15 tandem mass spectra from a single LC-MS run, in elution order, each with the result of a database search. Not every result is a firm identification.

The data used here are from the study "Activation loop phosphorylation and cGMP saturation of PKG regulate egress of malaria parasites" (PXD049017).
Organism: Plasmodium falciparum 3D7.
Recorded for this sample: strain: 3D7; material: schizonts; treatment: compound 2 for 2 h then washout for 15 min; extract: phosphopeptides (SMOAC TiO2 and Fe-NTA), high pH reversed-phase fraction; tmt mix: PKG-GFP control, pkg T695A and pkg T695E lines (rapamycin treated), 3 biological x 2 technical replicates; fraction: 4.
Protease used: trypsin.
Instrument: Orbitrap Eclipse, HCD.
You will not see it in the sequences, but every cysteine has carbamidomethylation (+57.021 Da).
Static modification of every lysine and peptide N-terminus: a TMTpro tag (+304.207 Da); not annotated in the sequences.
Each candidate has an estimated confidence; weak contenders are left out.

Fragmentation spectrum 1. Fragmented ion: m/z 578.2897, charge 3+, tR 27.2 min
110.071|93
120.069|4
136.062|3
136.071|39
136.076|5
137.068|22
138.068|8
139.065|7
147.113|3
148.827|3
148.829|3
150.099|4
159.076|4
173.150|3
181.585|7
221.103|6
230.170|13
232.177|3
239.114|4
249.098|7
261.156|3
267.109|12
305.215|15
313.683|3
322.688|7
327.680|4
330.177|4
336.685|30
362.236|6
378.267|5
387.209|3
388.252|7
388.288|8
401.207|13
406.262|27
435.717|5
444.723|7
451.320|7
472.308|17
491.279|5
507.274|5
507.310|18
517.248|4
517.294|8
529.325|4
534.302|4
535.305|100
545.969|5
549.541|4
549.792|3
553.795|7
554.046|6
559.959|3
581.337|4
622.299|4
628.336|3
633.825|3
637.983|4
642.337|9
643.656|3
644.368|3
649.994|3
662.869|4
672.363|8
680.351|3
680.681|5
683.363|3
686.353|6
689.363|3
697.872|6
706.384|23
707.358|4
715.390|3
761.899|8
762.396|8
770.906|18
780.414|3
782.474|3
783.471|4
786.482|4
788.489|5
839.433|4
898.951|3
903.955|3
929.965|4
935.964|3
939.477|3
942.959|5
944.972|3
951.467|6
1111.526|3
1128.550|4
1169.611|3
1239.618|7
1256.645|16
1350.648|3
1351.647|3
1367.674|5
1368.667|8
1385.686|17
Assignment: no reliable match

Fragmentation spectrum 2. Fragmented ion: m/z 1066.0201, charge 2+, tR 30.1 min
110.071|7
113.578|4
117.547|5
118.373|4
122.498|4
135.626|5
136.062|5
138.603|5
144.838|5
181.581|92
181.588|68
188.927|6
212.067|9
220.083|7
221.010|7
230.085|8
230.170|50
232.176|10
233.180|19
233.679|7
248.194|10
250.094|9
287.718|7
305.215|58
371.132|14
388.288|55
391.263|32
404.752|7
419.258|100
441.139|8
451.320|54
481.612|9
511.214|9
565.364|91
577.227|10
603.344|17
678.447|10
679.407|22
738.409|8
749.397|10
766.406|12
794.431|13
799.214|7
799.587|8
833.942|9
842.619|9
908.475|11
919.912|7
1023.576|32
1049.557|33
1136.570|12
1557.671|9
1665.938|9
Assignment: NPSYNDNNNDNNK
Confidence: near certain
Peak labels:
* 305.215 = tag ion
* 391.263 = a1+
* 419.258 = b1+
* 451.320 = y1+
* 565.364 = y2+
* 577.227 = internal PSYND
* 603.344 = b3+
* 679.407 = y3+
* 738.409 = a4+
* 766.406 = b4+
* 794.431 = y4+
* 908.475 = y5+
* 1136.570 = y7+

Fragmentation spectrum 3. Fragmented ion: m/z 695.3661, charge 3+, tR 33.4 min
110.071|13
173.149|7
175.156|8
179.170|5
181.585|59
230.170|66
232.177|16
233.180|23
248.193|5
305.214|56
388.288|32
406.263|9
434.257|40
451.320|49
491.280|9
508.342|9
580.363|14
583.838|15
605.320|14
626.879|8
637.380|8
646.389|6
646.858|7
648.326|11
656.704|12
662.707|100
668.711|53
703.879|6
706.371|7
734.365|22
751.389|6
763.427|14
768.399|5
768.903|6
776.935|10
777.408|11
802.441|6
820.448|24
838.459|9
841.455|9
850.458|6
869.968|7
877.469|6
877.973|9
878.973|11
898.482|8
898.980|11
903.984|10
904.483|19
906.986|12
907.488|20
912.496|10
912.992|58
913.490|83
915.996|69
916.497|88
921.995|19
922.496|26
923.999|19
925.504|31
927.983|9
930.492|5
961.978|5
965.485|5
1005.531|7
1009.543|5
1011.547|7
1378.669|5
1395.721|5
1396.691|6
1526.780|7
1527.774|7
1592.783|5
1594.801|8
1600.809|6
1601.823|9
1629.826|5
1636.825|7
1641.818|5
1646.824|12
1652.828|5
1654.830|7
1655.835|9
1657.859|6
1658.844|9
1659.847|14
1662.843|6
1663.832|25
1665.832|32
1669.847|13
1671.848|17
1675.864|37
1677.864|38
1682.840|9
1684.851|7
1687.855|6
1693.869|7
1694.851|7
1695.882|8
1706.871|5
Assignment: EGNEKGS(ph)NEK
Confidence: near certain
Peak labels:
* 305.214 = tag ion
* 406.263 = a1+
* 434.257 = b1+
* 451.320 = y1+
* 491.280 = b2+
* 580.363 = y2+
* 583.838 = b5++
* 605.320 = b3+
* 626.879 = y6-H3PO4++
* 646.858 = b7-H3PO4++
* 662.707 = prec-H3PO4+++
* 703.879 = b8-H3PO4++
* 706.371 = a4+
* 734.365 = b4+
* 763.427 = y4-H3PO4+
* 768.399 = b9-H3PO4++
* 768.903 = b9-H3PO4++ M+1
* 776.935 = y9-H3PO4++
* 820.448 = y5-H3PO4+

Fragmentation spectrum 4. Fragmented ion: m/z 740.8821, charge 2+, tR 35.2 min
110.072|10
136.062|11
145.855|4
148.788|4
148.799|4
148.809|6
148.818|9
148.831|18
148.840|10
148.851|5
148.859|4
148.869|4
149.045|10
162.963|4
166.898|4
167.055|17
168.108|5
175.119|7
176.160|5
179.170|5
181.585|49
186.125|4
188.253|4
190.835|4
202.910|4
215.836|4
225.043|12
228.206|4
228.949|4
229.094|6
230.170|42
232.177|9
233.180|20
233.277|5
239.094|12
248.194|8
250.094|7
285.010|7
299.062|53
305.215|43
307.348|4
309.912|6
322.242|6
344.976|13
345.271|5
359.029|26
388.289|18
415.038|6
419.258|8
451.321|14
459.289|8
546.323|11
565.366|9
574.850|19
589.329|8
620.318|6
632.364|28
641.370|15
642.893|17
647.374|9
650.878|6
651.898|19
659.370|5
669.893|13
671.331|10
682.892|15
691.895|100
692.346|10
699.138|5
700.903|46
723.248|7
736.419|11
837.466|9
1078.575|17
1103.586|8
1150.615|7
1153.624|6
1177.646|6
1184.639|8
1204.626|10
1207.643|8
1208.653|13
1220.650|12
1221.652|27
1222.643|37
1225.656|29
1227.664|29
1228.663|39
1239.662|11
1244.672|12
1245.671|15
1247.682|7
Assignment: not identified

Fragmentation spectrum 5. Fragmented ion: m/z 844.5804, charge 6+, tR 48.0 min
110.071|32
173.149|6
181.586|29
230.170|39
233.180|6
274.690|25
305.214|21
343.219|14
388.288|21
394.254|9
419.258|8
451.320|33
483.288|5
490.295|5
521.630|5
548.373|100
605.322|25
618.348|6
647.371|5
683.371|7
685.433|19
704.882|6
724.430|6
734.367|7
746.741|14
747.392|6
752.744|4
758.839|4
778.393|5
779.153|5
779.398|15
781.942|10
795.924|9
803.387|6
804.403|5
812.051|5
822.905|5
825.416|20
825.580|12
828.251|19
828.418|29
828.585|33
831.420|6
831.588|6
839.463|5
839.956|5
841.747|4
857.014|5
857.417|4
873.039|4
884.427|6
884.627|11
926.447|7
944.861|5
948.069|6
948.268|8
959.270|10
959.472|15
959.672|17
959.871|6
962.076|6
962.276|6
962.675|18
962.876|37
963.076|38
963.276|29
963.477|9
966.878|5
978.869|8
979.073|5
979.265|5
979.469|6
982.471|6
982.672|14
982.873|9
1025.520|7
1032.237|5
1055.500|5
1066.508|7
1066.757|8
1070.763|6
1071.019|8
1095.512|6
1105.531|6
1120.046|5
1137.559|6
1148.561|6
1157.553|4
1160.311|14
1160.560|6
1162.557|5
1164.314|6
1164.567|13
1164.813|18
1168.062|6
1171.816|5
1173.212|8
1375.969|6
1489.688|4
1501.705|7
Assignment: unidentified

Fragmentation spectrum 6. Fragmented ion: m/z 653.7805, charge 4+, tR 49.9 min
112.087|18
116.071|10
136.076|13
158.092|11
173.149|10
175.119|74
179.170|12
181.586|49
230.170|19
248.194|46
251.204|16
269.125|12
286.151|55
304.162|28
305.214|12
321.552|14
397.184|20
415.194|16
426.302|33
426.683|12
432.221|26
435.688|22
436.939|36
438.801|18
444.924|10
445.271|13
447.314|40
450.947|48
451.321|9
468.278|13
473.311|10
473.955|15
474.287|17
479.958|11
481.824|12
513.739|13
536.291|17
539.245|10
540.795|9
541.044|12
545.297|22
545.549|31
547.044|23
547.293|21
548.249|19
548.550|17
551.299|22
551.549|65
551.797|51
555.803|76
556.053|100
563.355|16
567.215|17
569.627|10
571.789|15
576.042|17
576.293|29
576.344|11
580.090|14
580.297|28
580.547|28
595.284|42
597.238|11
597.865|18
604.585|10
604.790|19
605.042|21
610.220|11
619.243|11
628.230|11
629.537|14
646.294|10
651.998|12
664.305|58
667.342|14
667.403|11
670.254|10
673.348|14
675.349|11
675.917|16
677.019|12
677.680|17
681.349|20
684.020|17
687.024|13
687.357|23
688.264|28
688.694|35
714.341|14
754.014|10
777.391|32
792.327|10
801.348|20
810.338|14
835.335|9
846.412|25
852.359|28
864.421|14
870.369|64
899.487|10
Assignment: no reliable match

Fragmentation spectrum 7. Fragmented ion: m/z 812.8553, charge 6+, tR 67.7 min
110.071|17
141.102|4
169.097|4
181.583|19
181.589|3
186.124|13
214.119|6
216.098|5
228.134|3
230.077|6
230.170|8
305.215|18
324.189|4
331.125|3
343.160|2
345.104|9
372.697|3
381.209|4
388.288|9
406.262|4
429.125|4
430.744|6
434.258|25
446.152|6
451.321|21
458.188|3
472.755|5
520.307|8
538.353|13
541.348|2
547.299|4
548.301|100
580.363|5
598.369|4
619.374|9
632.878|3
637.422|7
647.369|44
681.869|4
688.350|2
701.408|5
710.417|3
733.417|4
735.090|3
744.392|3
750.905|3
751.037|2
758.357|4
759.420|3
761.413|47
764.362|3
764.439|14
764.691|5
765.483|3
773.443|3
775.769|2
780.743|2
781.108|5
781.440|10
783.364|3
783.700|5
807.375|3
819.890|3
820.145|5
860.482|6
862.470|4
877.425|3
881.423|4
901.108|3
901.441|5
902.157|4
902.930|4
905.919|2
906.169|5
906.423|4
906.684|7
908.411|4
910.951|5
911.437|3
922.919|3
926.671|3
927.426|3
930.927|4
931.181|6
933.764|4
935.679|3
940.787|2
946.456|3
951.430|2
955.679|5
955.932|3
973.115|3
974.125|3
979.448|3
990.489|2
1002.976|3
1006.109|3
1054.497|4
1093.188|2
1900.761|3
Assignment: unassigned

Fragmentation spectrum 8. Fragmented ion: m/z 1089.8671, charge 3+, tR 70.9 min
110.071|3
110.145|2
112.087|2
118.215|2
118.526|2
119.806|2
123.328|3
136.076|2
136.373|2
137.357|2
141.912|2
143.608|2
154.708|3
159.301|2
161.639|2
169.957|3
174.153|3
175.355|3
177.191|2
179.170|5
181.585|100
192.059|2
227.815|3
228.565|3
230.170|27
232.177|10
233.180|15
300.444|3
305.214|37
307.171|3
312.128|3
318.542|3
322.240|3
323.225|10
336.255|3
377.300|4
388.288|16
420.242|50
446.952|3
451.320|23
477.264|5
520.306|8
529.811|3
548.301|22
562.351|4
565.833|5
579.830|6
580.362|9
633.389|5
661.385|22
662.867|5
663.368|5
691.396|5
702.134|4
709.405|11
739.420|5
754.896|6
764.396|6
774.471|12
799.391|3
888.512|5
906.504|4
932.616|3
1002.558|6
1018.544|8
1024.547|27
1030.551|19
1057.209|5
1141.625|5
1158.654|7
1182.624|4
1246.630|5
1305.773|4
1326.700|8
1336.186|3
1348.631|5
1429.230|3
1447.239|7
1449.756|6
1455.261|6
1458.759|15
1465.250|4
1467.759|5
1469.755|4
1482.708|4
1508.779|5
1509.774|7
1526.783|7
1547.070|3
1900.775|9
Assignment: no peptide assigned

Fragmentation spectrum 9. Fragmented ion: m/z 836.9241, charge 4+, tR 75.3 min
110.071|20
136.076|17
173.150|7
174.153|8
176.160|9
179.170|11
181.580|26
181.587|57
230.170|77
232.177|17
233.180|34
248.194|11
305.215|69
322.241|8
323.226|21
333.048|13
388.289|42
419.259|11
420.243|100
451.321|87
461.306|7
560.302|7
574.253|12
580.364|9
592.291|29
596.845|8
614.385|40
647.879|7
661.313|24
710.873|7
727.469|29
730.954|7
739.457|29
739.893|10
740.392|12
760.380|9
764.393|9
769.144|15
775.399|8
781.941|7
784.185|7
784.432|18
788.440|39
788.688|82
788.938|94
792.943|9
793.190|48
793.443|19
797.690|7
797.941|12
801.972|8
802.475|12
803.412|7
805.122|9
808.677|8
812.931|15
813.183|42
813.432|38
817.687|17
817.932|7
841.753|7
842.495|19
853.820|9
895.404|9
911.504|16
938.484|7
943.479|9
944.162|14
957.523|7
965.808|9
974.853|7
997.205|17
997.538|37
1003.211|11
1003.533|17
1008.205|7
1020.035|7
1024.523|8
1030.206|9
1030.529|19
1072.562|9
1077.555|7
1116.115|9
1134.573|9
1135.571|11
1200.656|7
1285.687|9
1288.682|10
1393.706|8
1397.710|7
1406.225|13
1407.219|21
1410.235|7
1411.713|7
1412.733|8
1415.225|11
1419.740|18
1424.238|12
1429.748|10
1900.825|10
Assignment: not identified

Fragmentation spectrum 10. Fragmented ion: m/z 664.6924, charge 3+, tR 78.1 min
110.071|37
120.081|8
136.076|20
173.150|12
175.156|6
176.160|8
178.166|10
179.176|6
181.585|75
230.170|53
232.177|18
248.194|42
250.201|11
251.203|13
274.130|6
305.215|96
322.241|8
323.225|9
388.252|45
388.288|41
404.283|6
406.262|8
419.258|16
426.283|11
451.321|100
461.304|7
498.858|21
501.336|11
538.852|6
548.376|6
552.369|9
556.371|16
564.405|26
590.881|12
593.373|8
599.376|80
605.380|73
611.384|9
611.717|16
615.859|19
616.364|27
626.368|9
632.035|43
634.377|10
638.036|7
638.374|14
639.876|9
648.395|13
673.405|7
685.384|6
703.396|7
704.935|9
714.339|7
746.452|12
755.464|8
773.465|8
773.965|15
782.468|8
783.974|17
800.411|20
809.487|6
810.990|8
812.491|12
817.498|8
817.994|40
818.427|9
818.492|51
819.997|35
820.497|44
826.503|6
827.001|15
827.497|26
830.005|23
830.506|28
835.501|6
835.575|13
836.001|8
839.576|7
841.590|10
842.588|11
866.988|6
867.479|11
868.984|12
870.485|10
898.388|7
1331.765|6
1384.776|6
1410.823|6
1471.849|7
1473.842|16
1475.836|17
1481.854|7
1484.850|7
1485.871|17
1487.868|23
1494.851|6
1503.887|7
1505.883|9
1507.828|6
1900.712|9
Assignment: T(ph)LDS(ph)DKLK
Confidence: near certain
Peak labels:
* 305.215 = tag ion
* 451.321 = y1+
* 498.858 = y3++
* 501.336 = b2-H3PO4+
* 556.371 = y4++
* 564.405 = y2+
* 590.881 = y5-H3PO4++
* 616.364 = b3-H3PO4+
* 632.035 = prec-H3PO4+++
* 639.876 = y5++
* 648.395 = y6-H3PO4++
* 704.935 = y7-H3PO4++
* 714.339 = b3+
* 898.388 = b5-H3PO4+

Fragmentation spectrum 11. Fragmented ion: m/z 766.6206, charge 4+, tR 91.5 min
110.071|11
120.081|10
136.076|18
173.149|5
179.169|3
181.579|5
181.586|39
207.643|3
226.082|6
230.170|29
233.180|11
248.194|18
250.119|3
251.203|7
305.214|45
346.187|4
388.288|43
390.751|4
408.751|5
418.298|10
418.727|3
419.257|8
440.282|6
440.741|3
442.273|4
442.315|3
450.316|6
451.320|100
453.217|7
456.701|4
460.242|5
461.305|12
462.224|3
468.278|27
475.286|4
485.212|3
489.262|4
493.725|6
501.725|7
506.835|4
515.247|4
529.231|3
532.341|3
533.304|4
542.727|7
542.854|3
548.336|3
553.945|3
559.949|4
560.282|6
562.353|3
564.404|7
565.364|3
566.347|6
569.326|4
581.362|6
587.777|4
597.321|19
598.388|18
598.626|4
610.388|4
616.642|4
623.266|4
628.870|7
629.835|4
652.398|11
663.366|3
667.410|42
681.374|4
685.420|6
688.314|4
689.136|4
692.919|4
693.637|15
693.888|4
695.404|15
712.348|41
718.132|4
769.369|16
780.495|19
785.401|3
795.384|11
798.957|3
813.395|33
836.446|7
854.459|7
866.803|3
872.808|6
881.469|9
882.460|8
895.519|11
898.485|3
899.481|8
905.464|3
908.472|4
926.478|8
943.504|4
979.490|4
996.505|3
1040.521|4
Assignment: YESEINGY(ph)TS(ph)AQGDSNKK
Confidence: toss-up
Not ruled out: YESEINGYT(ph)S(ph)AQGDSNKK, long shot; YESEINGY(ph)T(ph)SAQGDSNKK, long shot
Peak labels for the leading candidate:
* 136.076 = imm(Y)
* 305.214 = tag ion
* 440.282 = a1+
* 442.315 = y2++
* 451.320 = y1+
* 468.278 = b1+
* 542.854 = y4++
* 569.326 = a2+
* 597.321 = b2+
* 785.401 = a4+
* 795.384 = b4-H2O+
* 813.395 = b4+
* 898.485 = a5+
* 908.472 = b5-H2O+
* 926.478 = b5+
* 1040.521 = b6+

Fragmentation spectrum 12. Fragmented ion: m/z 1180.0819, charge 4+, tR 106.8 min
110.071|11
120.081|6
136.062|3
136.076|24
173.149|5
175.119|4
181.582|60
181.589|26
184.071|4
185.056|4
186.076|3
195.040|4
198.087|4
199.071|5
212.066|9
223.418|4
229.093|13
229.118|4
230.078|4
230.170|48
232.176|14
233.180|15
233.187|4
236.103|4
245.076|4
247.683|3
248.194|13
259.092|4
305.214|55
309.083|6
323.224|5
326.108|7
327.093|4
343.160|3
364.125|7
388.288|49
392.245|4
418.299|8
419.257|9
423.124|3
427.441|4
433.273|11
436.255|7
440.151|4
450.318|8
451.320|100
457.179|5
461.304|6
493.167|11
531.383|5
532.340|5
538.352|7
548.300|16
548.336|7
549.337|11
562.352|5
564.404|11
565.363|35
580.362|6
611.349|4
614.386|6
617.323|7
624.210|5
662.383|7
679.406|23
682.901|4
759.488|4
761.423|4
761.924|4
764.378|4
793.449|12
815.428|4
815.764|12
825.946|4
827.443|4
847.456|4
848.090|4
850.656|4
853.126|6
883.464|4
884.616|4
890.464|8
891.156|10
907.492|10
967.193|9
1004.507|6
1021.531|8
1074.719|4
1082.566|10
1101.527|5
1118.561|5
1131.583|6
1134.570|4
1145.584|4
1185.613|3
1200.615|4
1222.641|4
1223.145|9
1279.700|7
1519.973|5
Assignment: unknown

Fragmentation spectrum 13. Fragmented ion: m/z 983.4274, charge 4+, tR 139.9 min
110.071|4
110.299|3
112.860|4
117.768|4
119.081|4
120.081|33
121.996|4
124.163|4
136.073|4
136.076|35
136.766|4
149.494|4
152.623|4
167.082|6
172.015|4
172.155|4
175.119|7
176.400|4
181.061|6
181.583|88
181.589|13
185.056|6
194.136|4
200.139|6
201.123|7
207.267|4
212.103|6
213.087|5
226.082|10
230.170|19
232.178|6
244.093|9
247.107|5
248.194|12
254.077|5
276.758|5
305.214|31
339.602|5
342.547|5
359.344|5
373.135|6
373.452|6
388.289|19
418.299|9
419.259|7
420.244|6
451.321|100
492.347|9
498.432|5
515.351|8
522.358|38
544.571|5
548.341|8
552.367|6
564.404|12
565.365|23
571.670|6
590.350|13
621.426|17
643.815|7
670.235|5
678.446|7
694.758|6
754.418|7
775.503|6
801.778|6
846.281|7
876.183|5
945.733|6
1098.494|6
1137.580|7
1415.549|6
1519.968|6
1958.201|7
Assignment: no peptide assigned

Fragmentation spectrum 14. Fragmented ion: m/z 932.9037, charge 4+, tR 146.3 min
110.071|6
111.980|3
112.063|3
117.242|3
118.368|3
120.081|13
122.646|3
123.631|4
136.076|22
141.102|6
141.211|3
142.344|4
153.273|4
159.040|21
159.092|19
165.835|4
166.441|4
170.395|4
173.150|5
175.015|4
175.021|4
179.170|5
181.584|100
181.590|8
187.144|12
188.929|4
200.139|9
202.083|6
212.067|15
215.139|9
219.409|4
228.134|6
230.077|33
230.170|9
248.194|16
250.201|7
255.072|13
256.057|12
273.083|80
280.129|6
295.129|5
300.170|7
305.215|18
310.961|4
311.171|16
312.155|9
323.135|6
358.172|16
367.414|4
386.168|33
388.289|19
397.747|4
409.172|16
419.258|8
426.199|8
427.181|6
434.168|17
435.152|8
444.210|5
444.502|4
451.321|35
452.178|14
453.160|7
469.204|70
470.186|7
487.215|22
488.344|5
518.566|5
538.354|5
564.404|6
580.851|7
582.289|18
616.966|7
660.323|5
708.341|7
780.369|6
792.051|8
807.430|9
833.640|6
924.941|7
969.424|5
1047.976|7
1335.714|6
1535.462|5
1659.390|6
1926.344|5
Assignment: unknown

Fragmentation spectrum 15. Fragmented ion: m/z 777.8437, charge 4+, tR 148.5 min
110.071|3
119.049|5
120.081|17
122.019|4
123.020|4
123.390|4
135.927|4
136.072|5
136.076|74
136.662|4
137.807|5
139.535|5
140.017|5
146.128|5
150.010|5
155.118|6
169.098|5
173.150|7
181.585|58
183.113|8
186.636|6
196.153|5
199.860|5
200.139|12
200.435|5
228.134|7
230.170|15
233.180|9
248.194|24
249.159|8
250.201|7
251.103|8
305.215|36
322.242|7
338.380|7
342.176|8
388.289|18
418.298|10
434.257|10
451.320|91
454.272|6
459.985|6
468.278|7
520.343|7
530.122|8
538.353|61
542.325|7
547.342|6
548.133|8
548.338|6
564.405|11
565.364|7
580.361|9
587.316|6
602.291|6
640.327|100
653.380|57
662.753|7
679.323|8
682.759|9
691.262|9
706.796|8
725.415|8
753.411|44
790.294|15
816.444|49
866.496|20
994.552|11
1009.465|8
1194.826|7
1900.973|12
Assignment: no peptide assigned